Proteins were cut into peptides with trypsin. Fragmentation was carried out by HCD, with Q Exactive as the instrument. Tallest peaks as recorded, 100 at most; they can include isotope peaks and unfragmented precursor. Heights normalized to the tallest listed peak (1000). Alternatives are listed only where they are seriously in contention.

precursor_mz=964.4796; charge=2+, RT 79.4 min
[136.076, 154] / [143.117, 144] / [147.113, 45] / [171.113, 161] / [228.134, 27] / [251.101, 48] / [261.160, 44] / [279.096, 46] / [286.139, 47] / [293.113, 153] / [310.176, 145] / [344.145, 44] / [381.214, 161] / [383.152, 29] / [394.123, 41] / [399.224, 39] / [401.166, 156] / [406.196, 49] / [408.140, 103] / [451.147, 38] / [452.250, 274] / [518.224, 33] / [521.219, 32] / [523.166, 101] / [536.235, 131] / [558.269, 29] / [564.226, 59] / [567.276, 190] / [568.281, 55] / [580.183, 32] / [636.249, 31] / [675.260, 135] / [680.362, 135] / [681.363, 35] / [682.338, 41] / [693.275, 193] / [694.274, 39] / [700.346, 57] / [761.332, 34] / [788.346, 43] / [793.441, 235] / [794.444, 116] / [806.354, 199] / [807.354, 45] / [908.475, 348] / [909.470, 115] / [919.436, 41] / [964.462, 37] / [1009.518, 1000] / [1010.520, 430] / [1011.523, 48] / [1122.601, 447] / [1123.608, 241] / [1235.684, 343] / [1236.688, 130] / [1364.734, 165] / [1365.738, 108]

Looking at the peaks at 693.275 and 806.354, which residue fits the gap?
For a gap of 113.079, the match is leucine or isoleucine (L/I), with residue mass 113.084.

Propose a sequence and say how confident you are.
GLDDYELITN(deam)LIDAAYK (0.99)

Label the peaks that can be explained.
ion	m/z
y9+	1009.52
y10+	1122.60
y9+ M+1	1010.52
y8+	908.48
y11+	1235.68
y4+	452.25
y10+ M+1	1123.61
y7+	793.44
b7+	806.35
b6+	693.28
y5+	567.28
y12+	1364.73
y3+	381.21
b2+	171.11
b4+	401.17
Y immonium	136.08
internal-YE	293.11
y2+	310.18
a2+	143.12
b6-H2O+	675.26
y6+	680.36
a5+	536.24
y11+ M+1	1236.69
y7+ M+1	794.44
y8+ M+1	909.47
y12+ M+1	1365.74
internal-DYE	408.14
internal-DDYE	523.17
b5+	564.23
y5+ M+1	568.28
internal-YEL	406.20
y9+ M+2	1011.52
internal-DY-CO	251.10
b3+	286.14
internal-DY	279.10
b7+ M+1	807.35
y1+	147.11
internal-LDD	344.15
b7-H2O+	788.35
internal-DDY	394.12
b8+	919.44
b6+ M+1	694.27
y6+ M+1	681.36
b4-H2O+	383.15